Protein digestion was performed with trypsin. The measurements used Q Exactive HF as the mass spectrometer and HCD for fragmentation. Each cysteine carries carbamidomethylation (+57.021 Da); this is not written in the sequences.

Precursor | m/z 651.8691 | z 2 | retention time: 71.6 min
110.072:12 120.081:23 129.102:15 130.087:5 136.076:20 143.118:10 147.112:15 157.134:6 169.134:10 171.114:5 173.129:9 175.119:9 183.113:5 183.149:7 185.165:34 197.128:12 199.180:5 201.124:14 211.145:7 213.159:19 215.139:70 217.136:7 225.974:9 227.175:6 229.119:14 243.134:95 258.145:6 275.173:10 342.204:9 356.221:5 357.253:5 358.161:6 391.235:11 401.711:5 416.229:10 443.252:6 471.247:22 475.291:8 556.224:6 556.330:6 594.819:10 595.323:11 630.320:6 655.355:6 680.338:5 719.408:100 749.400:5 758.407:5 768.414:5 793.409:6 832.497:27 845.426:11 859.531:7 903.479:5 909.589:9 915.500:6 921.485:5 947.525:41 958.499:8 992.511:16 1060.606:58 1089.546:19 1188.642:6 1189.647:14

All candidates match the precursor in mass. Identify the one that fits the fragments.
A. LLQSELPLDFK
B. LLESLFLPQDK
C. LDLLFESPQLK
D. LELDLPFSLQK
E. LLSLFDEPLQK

The answer is LELDLPFSLQK, option D. Compare the matched b and y ions: 4 for A, 8 for B, 6 for C, 13 for D and 6 for E.

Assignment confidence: secure
Labelled peaks: 147.112: y1, 275.173: y2, 475.291: y4, 719.408: y6, 832.497: y7, 947.525: y8, 1060.606: y9, 1189.647: y10, 595.323: y10++, 243.134: b2, 356.221: b3, 471.247: b4, 915.500: b8, 129.102: y1-H2O, 130.087: y1-NH3, 258.145: y2-NH3, 215.139: a2, 443.252: a4, 173.129: internal-SL-CO, 183.113: internal-SL-H2O, 183.149: internal-LP-CO, 201.124: internal-SL, 211.145: internal-LP, 229.119: internal-LD, 342.204: internal-LDL, 358.161: internal-ELD, 120.081: immonium F